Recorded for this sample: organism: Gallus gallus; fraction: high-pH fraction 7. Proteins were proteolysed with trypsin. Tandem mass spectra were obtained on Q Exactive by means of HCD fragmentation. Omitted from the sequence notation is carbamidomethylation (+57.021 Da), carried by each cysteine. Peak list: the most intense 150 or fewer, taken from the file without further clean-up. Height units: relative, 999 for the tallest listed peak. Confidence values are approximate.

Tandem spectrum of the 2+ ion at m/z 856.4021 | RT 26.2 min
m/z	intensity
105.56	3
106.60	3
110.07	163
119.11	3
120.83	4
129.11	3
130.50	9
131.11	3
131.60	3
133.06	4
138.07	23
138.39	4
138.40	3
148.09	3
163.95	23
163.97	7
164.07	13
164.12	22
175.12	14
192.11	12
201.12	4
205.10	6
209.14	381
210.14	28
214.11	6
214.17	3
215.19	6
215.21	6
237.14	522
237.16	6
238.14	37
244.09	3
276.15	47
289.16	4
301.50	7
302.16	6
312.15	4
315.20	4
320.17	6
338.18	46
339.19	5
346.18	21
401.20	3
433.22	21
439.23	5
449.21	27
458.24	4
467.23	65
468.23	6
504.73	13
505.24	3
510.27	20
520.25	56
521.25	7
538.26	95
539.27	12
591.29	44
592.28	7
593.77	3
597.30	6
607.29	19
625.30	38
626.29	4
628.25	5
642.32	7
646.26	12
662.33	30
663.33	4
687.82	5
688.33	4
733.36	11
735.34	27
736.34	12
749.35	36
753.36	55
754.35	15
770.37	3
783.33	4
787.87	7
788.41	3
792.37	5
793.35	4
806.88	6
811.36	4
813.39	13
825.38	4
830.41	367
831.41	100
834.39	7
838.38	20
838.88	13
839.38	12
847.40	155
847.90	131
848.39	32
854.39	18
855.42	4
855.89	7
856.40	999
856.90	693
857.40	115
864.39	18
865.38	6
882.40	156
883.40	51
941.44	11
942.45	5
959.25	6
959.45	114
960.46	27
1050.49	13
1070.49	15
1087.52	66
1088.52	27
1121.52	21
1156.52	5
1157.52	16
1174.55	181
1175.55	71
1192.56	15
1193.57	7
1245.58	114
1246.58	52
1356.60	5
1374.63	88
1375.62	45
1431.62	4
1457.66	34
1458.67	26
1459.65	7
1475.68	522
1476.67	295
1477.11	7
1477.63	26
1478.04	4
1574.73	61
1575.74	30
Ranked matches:
1) HVTEASQEPAAASSGGGR, almost certain
Formula: C68H110N24O28
Calculated monoisotopic mass: 1710.7921 Da
Precursor mass error: -1.5 ppm
Species: Gallus gallus
Measured neutral mass: 1710.790 Da
Order taken from the database: none
Peak identities:
- 856.40: precursor++
- 856.90: precursor++ isotope
- 237.14: b2
- 1475.68: y16
- 209.14: a2
- 830.41: y10
- 1476.67: y16 isotope
- 1174.55: y13
- 110.07: immonium H
- 882.40: b8
- 847.40: precursor-H2O++
- 847.90: precursor-H2O++ isotope
- 1245.58: y14
- 959.45: y11
- 831.41: y10 isotope
- 538.26: b5
- 1374.63: y15
- 1175.55: y13 isotope
- 1087.52: y12
- 467.23: b4
- 1574.73: y17
- 520.25: y6
- 753.36: b7
- 1246.58: y14 isotope
- 883.40: b8 isotope
- 338.18: b3
- 1375.62: y15 isotope
- 591.29: y7
- 625.30: b6
- 238.14: b2 isotope
- 1457.66: y16-H2O
- 662.33: y8
- 1575.74: y17 isotope
- 210.14: a2 isotope
- 1088.52: y12 isotope
- 960.46: y11 isotope
- 449.21: b4-H2O
- 735.34: b7-H2O
- 1458.67: y16-H2O isotope
- 1121.52: b11
- 433.22: y5
- 346.18: y4
- 510.27: a5
- 607.29: b6-H2O
- 864.39: b8-H2O
- 1157.52: y13-NH3
- 1192.56: b12
- 1070.49: y12-NH3
- 175.12: y1
- 813.39: y10-NH3
- 1050.49: b10
- 736.34: b7-H2O isotope
- 539.27: b5 isotope
- 733.36: y9
- 941.44: y11-H2O
- 521.25: y6 isotope
- 1193.57: b12 isotope
- 787.87: y17++
- 597.30: a6
- 468.23: b4 isotope
- 320.17: b3-H2O
- 1356.60: y15-H2O
- 687.82: y15++
- 439.23: a4
- 942.45: y11-H2O isotope
- 339.19: b3 isotope
- 626.29: b6 isotope
- 201.12: int VT
- 289.16: y3
- 663.33: y8 isotope
- 401.20: int VTEA
- 129.11: immonium R